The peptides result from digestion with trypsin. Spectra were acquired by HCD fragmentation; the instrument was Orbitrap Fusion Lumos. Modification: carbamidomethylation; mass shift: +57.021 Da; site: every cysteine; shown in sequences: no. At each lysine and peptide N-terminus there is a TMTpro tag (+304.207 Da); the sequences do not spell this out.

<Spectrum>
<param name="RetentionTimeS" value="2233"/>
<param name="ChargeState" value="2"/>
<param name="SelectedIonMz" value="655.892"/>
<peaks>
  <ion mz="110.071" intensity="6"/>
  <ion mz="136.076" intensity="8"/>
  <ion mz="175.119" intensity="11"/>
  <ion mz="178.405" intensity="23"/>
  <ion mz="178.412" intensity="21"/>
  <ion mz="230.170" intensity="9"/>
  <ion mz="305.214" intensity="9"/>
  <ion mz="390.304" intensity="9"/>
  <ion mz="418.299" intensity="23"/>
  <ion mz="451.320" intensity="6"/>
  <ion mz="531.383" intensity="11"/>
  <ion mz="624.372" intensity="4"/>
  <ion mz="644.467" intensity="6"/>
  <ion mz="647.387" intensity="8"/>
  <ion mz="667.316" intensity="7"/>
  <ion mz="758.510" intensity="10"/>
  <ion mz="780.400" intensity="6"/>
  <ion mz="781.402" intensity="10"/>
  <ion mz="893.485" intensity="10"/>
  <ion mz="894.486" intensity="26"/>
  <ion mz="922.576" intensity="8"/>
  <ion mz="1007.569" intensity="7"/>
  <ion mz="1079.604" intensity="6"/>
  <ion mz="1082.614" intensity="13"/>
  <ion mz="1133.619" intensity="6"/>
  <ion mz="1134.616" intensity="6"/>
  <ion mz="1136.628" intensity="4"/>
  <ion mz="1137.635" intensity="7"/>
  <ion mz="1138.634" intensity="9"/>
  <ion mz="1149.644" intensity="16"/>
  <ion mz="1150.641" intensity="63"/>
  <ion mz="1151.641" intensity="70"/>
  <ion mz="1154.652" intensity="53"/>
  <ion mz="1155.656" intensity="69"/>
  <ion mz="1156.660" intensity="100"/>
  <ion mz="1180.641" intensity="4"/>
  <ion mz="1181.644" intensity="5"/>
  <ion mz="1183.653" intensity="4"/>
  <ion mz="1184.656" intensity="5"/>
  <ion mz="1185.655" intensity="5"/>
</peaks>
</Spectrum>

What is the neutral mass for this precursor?
It is 1309.769 Da, since (m/z − 1.00728) × 2 gives that value.

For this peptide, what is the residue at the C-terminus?
R (arginine).

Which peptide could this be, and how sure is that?
- ILLGGYQSR	firm

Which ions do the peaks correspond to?
* 175.119 = y1
* 667.316 = y6
* 780.400 = y7
* 893.485 = y8
* 418.299 = b1
* 531.383 = b2
* 644.467 = b3
* 758.510 = b5
* 390.304 = a1
* 136.076 = imm. Y
* 305.214 = whole tag